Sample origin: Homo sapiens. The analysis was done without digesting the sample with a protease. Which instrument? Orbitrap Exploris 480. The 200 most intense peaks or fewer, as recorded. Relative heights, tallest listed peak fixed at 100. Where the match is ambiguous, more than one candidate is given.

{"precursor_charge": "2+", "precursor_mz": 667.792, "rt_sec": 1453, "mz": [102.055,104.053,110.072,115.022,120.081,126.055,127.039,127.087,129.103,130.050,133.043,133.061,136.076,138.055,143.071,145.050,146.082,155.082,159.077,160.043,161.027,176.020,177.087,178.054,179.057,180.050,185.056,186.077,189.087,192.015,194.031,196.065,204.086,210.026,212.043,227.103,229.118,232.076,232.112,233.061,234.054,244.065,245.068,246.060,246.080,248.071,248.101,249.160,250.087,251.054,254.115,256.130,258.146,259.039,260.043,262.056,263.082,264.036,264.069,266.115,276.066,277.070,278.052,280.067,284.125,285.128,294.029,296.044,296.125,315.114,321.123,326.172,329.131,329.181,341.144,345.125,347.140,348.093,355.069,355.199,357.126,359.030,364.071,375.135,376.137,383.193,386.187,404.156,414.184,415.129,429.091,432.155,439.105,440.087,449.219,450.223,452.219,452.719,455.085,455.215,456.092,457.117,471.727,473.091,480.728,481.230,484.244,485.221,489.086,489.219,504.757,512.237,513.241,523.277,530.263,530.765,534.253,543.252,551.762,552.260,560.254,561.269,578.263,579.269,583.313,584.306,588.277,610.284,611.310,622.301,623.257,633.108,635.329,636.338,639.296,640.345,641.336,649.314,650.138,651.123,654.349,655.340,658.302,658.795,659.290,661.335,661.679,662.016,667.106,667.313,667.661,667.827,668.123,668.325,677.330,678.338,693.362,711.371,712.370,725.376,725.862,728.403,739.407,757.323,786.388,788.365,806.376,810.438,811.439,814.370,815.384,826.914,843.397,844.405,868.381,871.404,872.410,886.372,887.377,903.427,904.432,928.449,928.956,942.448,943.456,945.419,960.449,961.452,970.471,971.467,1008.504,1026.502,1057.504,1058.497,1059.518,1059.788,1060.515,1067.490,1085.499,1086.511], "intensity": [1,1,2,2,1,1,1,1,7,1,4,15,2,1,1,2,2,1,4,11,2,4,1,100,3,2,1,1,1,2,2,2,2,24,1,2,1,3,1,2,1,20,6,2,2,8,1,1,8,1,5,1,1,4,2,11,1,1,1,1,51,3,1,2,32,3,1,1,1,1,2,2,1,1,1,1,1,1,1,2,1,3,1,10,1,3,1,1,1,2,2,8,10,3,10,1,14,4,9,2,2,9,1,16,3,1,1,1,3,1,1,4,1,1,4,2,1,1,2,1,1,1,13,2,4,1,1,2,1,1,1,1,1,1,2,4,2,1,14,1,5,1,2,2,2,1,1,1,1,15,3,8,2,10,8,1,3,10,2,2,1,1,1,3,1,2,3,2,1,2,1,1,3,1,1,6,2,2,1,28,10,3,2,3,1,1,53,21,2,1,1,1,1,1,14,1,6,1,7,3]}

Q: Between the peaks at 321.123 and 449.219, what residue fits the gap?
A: A residue mass of 128.095, that of lysine (K), matches the observed gap of 128.096.

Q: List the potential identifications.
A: DC[Carbamidomethyl]VGPEVEKAC[Carbamidomethyl]A
Reliability: 99%

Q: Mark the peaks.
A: 102.055 [imm. E]; 133.043 [imm. C(cam)]; 232.076 [y2-H2O]; 248.071 [a2]; 250.087 [y2]; 266.115 [internal GPE-H2O]; 276.066 [b2]; 277.070 [b2 isotope]; 284.125 [internal GPE]; 285.128 [internal GPE isotope]; 321.123 [y3]; 326.172 [internal PEV]; 329.181 [internal EKA]; 347.140 [a3]; 357.126 [b3-H2O]; 375.135 [b3]; 376.137 [b3 isotope]; 383.193 [internal VGPE]; 414.184 [internal C[Carbamidomethyl]VGP]; 432.155 [b4]; 449.219 [y4]; 450.223 [y4 isotope]; 452.219 [y8++]; 452.719 [y8++ isotope]; 455.215 [internal PEVE]; 471.727 [y9-H2O++]; 480.728 [y9++]; 481.230 [y9++ isotope]; 530.263 [y10++]; 530.765 [y10++ isotope]; 534.253 [b10-H2O++]; 543.252 [b10++]; 560.254 [y5-H2O]; 578.263 [y5]; 579.269 [y5 isotope]; 583.313 [internal PEVEK]; 610.284 [y11++]; 654.349 [internal PEVEKA]; 677.330 [y6]; 678.338 [y6 isotope]; 757.323 [b7]; 788.365 [y7-H2O]; 806.376 [y7]; 886.372 [b8]; 887.377 [b8 isotope]; 903.427 [y8]; 904.432 [y8 isotope]; 960.449 [y9]; 961.452 [y9 isotope]; 1057.504 [a10]; 1059.518 [y10]; 1060.515 [y10 isotope]; 1067.490 [b10-H2O]; 1085.499 [b10]; 1086.511 [b10 isotope]

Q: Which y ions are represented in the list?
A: y2, y3, y4, y5, y6, y7, y8, y9, y10 and y11.